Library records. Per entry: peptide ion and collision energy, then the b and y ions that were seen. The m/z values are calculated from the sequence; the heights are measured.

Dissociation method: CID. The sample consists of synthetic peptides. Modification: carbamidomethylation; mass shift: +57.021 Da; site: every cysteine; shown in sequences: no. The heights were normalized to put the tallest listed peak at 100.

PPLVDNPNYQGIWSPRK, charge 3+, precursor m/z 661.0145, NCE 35
195.113 1 b2
244.153 2 y4^2
303.214 1 y2
308.197 4 b3
337.193 10 y5^2
393.735 8 y6^2
400.267 14 y3
407.265 7 b4
422.245 15 y7^2
486.275 14 y8^2
487.299 41 y4
522.292 21 b5
567.806 12 y9^2
636.335 32 b6
673.354 100 y11^2
673.378 100 y5
730.376 30 y12^2
733.388 1 b7
786.462 10 y6
787.889 16 y13^2
837.423 20 y14^2
843.484 63 y7
847.431 41 b8
893.965 23 y15^2
917.965 4 b16^2
942.492 28 y16^2
971.542 20 y8
1010.494 12 b9
1134.605 3 y9
1138.553 8 b10
1195.574 18 b11
1308.658 9 b12
1345.701 1 y11
1581.770 1 b14

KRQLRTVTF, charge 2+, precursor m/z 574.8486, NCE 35
166.086 4 y1
267.134 26 y2
285.203 22 b2
341.727 21 b5^2
366.202 3 y3
392.251 8 b6^2
413.262 8 b3
441.785 22 b7^2
467.250 4 y4
492.309 100 b8^2
510.801 71 y8^2
526.346 31 b4
623.351 12 y5
682.447 11 b5
736.435 27 y6
783.495 2 b6
864.494 75 y7
882.563 2 b7
983.611 2 b8
1020.595 2 y8

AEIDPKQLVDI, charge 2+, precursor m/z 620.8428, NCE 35
201.087 15 b2
247.129 41 y2
314.171 7 b3
346.197 5 y3
358.221 2 y6^2
391.706 1 b7^2
406.747 3 y7^2
429.198 20 b4
448.248 8 b8^2
459.281 2 y4
464.261 1 y8^2
497.782 23 b9^2
520.803 25 y9^2
526.251 2 b5
555.295 73 b10^2
585.324 2 y10^2
587.340 3 y5
654.346 2 b6
715.435 1 y6
782.404 5 b7
812.488 30 y7
895.488 20 b8
927.515 16 y8
994.557 100 b9
1040.599 9 y9
1109.584 10 b10

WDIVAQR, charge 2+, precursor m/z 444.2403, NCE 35
175.119 4 y1
237.145 1 y4^2
293.687 2 y5^2
302.114 66 b2
303.178 14 y2
351.201 1 y6^2
374.215 54 y3
415.198 45 b3
473.283 83 y4
514.266 20 b4
585.303 5 b5
586.367 100 y5
701.394 18 y6
713.362 5 b6

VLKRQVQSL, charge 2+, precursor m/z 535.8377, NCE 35
213.160 34 b2
219.134 18 y2
313.211 6 b5^2
341.255 1 b3
347.193 23 y3
362.745 7 b6^2
365.714 1 y6^2
426.774 76 b7^2
429.761 92 y7^2
446.261 4 y4
470.290 88 b8^2
486.303 65 y8^2
497.356 17 b4
574.320 4 y5
625.414 20 b5
724.483 100 b6
730.421 51 y6
852.541 52 b7
858.516 62 y7
939.573 1 b8
971.600 3 y8

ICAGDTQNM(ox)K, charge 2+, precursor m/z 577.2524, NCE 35
274.122 34 b2
294.148 3 y2
319.152 1 y5^2
345.159 14 b3
402.181 13 b4
405.177 4 y7^2
408.191 5 y3
440.695 6 y8^2
517.208 31 b5
520.710 35 y9^2
536.250 12 y4
618.255 5 b6
637.297 17 y5
746.314 7 b7
752.324 12 y6
809.346 35 y7
860.357 2 b8
880.383 100 y8
1007.392 5 b9
1040.414 5 y9

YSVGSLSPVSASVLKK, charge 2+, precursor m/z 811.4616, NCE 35
251.103 1 b2
275.208 4 y2
350.171 1 b3
388.292 3 y3
407.193 2 b4
416.269 1 y8^2
464.795 2 y9^2
487.360 3 y4
494.225 2 b5
508.311 3 y10^2
564.853 2 y11^2
574.392 7 y5
607.309 2 b6
608.369 3 y12^2
636.880 27 y13^2
645.429 7 y6
686.414 34 y14^2
694.341 6 b7
729.930 15 y15^2
732.461 16 y7
738.409 5 b15^2
831.530 7 y8
890.462 4 b9
928.583 100 y9
977.494 2 b10
1015.615 100 y10
1048.531 2 b11
1128.699 25 y11
1135.563 2 b12
1215.731 12 y12
1234.631 3 b13
1272.752 19 y13
1347.715 3 b14
1371.821 3 y14
1458.853 1 y15
1475.810 5 b15

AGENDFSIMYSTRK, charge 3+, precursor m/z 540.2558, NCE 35
246.150 1 y4^2
258.108 4 b3
303.214 1 y2
327.682 3 y5^2
372.151 2 b4
393.202 6 y6^2
404.262 1 y3
449.744 3 y7^2
487.178 5 b5
491.294 14 y4
493.260 17 y8^2
566.795 23 y9^2
624.308 30 y10^2
634.247 1 b6
654.357 3 y5
681.330 100 y11^2
721.279 1 b7
736.827 22 b13^2
745.851 98 y12^2
774.362 96 y13^2
785.397 2 y6
834.363 1 b8
898.482 1 y7
965.403 1 b9
985.514 1 y8
1128.467 1 b10
1215.499 1 b11

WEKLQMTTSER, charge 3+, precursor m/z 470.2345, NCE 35
152.584 1 y2^2
175.119 9 y1
196.100 1 y3^2
222.616 1 b3^2
246.624 6 y4^2
279.158 37 b4^2
297.148 11 y5^2
304.162 5 y2
316.129 14 b2
343.187 8 b5^2
362.668 13 y6^2
391.194 41 y3
408.707 29 b6^2
426.698 8 y7^2
444.224 13 b3
483.240 26 y8^2
492.241 100 y4
509.755 5 b8^2
547.287 50 y9^2
553.271 1 b9^2
557.308 12 b4
593.289 68 y5
611.808 71 y10^2
617.792 5 b10^2
685.367 11 b5
724.329 32 y6
816.407 7 b6
852.388 2 y7
917.455 3 b7
965.472 4 y8
1018.503 1 b8
1105.535 1 b9

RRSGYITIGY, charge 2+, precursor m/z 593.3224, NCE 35
182.081 11 y1
239.103 25 y2
310.667 9 b5^2
313.210 14 b2
352.187 7 y3
367.209 18 b6^2
400.242 41 b3
417.733 86 b7^2
453.234 7 y4
457.263 17 b4
474.275 75 b8^2
502.785 100 b9^2
566.318 4 y5
620.326 4 b5
729.382 1 y6
733.410 9 b6
786.403 1 y7
834.458 4 b7
873.435 2 y8
947.542 4 b8
1004.564 4 b9
1029.536 6 y9

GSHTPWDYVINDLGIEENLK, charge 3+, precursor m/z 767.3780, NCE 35
240.614 1 b5^2
252.145 1 y4^2
260.197 1 y2
282.120 1 b3
373.208 1 y6^2
374.240 7 y3
383.167 2 b4
391.167 1 b7^2
458.261 4 y8^2
472.698 3 b8^2
480.220 1 b5
503.282 22 y4
515.774 2 y9^2
522.233 15 b9^2
572.796 7 y10^2
578.775 18 b10^2
629.338 16 y11^2
632.325 51 y5
635.796 7 b11^2
666.299 3 b6
678.872 4 y12^2
693.310 48 b12^2
745.409 25 y6
749.852 44 b13^2
760.404 1 y13^2
778.362 11 b14^2
781.326 5 b7
802.430 100 y7
817.917 4 y14^2
834.904 40 b15^2
899.426 28 b16^2
915.515 19 y8
944.390 9 b8
959.483 2 y16^2
963.947 14 b17^2
1020.969 14 b18^2
1030.542 21 y9
1043.458 21 b9
1077.510 20 b19^2
1078.537 14 y18^2
1122.053 1 y19^2
1144.584 23 y10
1156.542 7 b10
1257.668 9 y11
1270.585 1 b11
1356.737 1 y12
1385.612 2 b12
1498.696 1 b13
1555.718 1 b14
1668.802 1 b15

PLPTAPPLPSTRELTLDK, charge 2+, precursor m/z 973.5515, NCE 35
308.197 1 b3
375.224 1 y3
409.245 1 b4
476.271 2 y4
480.282 7 b5
577.334 3 b6
580.320 1 y10^2
589.356 2 y5
674.387 1 b7
679.377 1 b13^2
685.388 1 y12^2
718.398 1 y6
733.914 35 y13^2
735.919 1 b14^2
769.433 6 y14^2
786.443 3 b15^2
787.471 5 b8
819.957 1 y15^2
842.985 4 b16^2
868.483 100 y16^2
874.499 8 y7
884.524 5 b9
900.499 30 b17^2
1062.579 4 y9
1072.604 1 b11
1159.632 12 y10
1228.705 1 b12
1272.716 1 y11
1357.747 1 b13
1369.769 6 y12
1466.821 53 y13
1470.832 3 b14
1537.858 2 y14
1571.879 1 b15
1638.906 1 y15
1684.963 1 b16
1735.959 1 y16
1799.990 1 b17
1849.043 1 y17